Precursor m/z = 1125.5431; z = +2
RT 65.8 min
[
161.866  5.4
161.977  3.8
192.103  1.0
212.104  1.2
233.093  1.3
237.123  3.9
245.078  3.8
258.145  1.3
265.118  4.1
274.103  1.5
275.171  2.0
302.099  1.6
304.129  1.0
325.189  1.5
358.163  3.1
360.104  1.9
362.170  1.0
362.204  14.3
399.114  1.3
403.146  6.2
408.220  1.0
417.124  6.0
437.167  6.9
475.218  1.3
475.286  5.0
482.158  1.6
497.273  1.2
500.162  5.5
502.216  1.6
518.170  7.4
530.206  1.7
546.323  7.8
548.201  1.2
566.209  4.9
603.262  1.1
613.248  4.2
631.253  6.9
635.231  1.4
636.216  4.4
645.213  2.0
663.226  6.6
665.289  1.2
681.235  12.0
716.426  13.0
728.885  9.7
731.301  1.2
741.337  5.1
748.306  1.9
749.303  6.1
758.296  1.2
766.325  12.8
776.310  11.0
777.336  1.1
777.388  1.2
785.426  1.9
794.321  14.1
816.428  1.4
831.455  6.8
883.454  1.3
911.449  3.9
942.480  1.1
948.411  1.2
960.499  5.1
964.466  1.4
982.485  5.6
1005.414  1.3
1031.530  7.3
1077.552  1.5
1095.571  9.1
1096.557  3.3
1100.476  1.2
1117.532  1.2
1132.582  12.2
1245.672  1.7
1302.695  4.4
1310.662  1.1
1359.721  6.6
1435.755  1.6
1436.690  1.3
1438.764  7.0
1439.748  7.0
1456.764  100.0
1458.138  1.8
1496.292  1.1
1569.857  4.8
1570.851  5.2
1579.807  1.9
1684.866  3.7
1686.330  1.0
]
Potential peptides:
1. YTGDEDLPGGLTAEDGLAISQK | 99%
Modifications: none | Elemental formula: C96H152N24O38 | Bond coverage: 17 of 21 | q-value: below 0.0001 | From protein: NADH:flavin oxidoreductase/NADH oxidase (Pden_1197, A1B1A8) | Location: 221-242 | Organism: Paracoccus denitrificans | Order taken from the database: Y1-T2, G3-D4, G16-L17, Q21-K22
Interpreted peaks:
y15 1456.76
y3 362.20
b7 794.32
y7 716.43
a7 766.33
y11 1132.58
b6 681.24
b7-H2O 776.31
y15^2+ 728.89
y5 546.32
y10 1031.53
y15-NH3 1439.75
y15-H2O 1438.76
b4 437.17
y8 831.46
y14 1359.72
b6-H2O 663.23
int TGDE 403.15
int GDED 417.12
y16 13C 1570.85
y9 960.50
y4 475.29
b5 566.21
y16 1569.86
y13 1302.70
b2 265.12
a2 237.12
int DE 245.08
y17 1684.87
int EDL 358.16
y2 275.17
y16^2+ 785.43
int DED 360.10
y12 1245.67
int GDE 302.10
int TGD 274.10
int LPGG 325.19
b10 1005.41
y2-NH3 258.15
b5-H2O 548.20
int PGGLTA 497.27
int PGG 212.10
y9-H2O 942.48
b3-H2O 304.13

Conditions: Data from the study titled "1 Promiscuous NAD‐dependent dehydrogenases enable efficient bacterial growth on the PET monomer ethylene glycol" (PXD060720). The sample is from Paracoccus denitrificans SD1. Conditions of this sample: material: cells. The enzyme used for digestion was trypsin. For these measurements the instrument was Orbitrap Exploris 480 and fragmentation was done by HCD.